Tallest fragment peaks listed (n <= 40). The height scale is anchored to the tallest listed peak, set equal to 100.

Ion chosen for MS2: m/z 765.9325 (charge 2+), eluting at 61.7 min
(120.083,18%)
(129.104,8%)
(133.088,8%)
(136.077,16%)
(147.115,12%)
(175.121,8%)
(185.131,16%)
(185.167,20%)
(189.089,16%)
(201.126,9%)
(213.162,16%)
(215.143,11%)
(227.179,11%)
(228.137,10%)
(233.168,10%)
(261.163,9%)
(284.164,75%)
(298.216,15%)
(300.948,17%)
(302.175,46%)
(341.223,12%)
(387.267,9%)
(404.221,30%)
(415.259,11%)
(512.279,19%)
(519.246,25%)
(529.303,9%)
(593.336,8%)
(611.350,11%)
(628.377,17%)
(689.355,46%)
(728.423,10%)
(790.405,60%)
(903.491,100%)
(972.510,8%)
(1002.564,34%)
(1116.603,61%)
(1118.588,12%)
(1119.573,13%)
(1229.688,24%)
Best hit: TSLLNVLTGIDGAEK
Assignment confidence: very high
Calculated mass: 1529.8301 Da; Precursor mass error: +13.3 ppm; Intensity explained: 81%; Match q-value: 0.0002
Fragment annotation: 903.491 y9+, 284.164 b3-H2O+, 1116.603 y11+, 790.405 y8+, 689.355 y7+, 302.175 b3+, 1002.564 y10+, 404.221 y4+, 519.246 y5+, 1229.688 y12+, 185.167 internal VL-CO, 512.279 b5-NH3+, 628.377 b6+, 213.162 internal VL, 189.089 b2+, 147.115 y1+, 341.223 internal LLN, 215.143 internal LT, 415.259 b4+, 611.350 b6-NH3+, 227.179 internal LL, 228.137 internal LN, 529.303 b5+, 387.267 a4+, 201.126 internal SL, 129.104 y1-H2O+

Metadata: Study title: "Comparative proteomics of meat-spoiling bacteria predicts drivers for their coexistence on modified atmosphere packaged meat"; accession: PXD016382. Recorded for this sample: material: bacterial cells; medium: meat simulation medium; time: exponential growth phase. The protein sample was treated with trypsin for digestion. The instrument in this experiment was Q Exactive HF-X; ions were fragmented by HCD.